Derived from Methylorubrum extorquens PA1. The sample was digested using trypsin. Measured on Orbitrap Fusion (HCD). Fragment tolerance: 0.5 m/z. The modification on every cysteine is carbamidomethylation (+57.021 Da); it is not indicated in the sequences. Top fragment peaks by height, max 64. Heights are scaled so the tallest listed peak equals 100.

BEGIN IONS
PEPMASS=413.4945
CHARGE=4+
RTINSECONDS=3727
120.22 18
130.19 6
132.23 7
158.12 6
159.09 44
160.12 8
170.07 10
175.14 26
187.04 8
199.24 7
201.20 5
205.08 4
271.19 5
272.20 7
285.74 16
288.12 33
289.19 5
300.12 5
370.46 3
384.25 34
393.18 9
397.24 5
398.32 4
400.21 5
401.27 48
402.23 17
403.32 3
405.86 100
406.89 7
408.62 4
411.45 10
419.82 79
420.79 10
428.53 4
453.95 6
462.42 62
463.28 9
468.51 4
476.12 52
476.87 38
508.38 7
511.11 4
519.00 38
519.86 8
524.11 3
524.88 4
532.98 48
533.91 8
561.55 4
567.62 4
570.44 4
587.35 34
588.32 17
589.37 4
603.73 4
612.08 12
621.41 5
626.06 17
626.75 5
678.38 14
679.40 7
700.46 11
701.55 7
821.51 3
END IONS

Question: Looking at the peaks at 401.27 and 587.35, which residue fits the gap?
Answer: With a residue mass of 186.08, tryptophan (W) matches the gap of 186.08.

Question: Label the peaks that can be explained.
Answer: 175.14 y_1, 288.12 y_2, 401.27 y_3, 587.35 y_4, 700.46 y_5, 400.21 b_3, 384.25 b_6^2, 419.82 b_7^2, 476.12 b_8^2, 532.98 b_9^2, 626.06 b_10^2, 158.12 y_1-17, 271.19 y_2-17, 159.09 immonium W, 402.23 y_3 13C, 588.32 y_4 13C

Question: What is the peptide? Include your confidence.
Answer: RQDRPNAILWLIR
How sure: 99%

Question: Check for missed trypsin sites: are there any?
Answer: The peptide has 1, after R1.

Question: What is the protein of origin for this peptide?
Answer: Uncharacterized protein (TK0001_1159, A0A1P8QNZ6), residues 103 to 115; number of other genes with the same peptide: 1.